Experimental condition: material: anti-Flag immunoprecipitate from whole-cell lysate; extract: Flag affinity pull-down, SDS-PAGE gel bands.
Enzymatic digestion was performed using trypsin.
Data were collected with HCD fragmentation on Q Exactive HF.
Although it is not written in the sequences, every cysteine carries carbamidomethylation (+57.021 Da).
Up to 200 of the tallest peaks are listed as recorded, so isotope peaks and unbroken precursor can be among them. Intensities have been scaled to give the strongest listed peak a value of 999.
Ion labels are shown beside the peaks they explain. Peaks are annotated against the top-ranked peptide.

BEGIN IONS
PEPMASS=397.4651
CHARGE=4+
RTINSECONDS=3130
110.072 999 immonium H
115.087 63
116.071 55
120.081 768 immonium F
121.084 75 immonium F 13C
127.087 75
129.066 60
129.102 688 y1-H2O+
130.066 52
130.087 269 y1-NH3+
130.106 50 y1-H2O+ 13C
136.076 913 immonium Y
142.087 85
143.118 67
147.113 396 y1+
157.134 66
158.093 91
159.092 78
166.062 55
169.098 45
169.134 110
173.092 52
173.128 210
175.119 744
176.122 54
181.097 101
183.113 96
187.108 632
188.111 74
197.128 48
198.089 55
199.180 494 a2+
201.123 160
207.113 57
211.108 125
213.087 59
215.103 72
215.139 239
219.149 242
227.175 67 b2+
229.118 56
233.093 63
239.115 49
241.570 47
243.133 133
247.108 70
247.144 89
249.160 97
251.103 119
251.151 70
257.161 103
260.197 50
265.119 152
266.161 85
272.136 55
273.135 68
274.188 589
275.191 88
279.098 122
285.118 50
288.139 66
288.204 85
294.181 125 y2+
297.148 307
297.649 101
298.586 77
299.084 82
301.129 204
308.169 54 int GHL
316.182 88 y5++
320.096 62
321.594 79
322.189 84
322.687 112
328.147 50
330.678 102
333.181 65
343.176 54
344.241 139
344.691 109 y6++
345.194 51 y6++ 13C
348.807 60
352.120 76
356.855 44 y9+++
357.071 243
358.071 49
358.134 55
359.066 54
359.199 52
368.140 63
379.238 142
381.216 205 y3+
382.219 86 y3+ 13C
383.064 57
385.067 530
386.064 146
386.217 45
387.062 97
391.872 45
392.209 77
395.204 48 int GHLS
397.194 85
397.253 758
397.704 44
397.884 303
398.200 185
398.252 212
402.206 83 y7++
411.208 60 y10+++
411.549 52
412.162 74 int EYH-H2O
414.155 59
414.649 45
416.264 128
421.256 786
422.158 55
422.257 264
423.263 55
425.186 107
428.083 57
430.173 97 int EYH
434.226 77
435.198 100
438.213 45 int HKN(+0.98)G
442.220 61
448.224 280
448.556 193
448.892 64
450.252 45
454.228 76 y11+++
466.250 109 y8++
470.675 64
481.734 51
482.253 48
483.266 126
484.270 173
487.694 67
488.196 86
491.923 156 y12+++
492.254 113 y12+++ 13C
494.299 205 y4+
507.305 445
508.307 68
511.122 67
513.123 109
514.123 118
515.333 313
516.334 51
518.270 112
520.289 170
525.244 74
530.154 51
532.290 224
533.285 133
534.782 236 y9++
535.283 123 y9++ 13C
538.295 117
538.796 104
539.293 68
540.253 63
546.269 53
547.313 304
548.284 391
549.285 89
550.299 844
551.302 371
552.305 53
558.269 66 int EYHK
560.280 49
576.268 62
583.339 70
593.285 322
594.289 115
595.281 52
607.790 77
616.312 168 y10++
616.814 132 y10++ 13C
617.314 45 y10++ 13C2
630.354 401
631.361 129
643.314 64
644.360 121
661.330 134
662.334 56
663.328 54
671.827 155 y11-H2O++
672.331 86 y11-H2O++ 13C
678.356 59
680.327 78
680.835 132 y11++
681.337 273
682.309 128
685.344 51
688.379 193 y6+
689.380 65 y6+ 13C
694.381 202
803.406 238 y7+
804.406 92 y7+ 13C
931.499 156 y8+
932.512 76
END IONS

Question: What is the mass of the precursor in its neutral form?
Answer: Taking the proton mass 1.00728 off the m/z and then multiplying by 4 gives 1585.831 Da.

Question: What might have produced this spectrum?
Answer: LIEYHKN(+0.98)GHLSFK
Match confidence: secure, 99%

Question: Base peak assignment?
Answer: You are looking at immonium H at m/z 110.072, which corresponds to the immonium ion of histidine.

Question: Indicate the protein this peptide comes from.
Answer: Glucosamine-6-phosphate deaminase 2 (GNPDA2, Q8TDQ7), residues 52 to 64.

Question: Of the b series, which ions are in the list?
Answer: b2.

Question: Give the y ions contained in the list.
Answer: y1, y2, y3, y4, y5, y6, y7, y8, y9, y10, y11 and y12.